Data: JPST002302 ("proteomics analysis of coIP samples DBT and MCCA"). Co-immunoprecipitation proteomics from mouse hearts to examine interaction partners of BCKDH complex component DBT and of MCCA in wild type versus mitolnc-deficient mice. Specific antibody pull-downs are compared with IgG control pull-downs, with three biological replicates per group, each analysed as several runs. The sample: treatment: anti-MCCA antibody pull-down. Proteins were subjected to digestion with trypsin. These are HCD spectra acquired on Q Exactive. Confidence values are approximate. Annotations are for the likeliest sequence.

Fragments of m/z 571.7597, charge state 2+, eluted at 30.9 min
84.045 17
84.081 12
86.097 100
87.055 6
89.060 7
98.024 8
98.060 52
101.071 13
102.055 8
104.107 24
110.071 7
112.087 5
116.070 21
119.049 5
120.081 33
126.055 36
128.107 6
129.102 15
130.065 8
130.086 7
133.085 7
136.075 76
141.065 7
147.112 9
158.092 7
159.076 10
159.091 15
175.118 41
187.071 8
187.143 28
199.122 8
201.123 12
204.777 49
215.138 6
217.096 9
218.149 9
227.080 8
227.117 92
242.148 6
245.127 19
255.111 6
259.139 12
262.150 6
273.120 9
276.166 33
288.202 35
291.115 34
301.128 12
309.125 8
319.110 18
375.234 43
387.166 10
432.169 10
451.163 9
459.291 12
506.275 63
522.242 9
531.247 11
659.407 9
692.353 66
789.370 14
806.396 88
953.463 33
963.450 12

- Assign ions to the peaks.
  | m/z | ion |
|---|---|
| 87.06 | immonium N |
| 112.09 | immonium R-NH3 |
| 120.08 | immonium F |
| 158.09 | y1-NH3 |
| 159.09 | immonium W |
| 175.12 | y1 |
| 245.13 | y4-NH3++ |
| 259.14 | y2-NH3 |
| 276.17 | y2 |
| 309.13 | a2 |
| 319.11 | b2-H2O |
| 375.23 | y3 |
| 387.17 | b3-CH4SO |
| 432.17 | NWM internal |
| 451.16 | b3 |
| 506.28 | y4 |
| 692.35 | y5 |
| 789.37 | y6-NH3 |
| 806.40 | y6 |
| 953.46 | y7 |

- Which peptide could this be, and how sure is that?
  * (ac)-M(ox)FNWMVTR, probability 90%